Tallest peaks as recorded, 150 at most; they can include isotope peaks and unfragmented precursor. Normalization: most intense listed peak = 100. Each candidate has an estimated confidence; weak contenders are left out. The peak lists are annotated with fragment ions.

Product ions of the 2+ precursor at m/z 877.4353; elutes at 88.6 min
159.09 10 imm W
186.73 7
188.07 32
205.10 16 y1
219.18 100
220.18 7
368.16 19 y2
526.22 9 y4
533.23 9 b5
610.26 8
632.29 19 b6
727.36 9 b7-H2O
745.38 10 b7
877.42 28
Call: STQDTVIALDALSAYW, probability 90%
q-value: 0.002; Measured neutral mass: 1752.856 Da; Specificity: one end was not made by the enzyme; Residues the ladder does not order: S1-T5, A8-L12, S13-A14

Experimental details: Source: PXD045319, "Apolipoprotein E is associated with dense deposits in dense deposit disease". Organism(s): Homo sapiens. Conditions of this sample: material: laser-microdissected glomeruli (FFPE kidney biopsy); clinical group: C3 glomerulonephritis. Enzymatic digestion was performed using trypsin.